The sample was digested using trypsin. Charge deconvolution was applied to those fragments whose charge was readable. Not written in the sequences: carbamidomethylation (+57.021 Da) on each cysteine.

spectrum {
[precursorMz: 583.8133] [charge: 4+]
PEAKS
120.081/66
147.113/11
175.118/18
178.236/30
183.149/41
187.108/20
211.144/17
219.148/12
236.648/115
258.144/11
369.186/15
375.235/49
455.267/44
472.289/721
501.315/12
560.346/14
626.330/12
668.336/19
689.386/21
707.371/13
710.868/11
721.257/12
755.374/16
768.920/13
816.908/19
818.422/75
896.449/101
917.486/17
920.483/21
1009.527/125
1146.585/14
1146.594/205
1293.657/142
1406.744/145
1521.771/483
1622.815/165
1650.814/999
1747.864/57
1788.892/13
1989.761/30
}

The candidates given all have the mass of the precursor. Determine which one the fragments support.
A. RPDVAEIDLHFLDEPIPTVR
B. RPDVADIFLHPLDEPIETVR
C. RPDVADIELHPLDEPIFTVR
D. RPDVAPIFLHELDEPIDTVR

Selected: A, RPDVAEIDLHFLDEPIPTVR. In terms of matched b and y ions, the counts are 14 for A, 3 for B, 6 for C and 4 for D.

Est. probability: 99%
Peak labels:
175.118 → y1
375.235 → y3
472.289 → y4
236.648 → y4²⁺
369.186 → b3
668.336 → b6
896.449 → b8
1009.527 → b9
1146.594 → b10
1293.657 → b11
1406.744 → b12
1521.771 → b13
1650.814 → b14
1747.864 → b15
816.908 → b14-H2O²⁺
1622.815 → a14
183.149 → int(PI-CO)
211.144 → int(PI)
120.081 → immonium F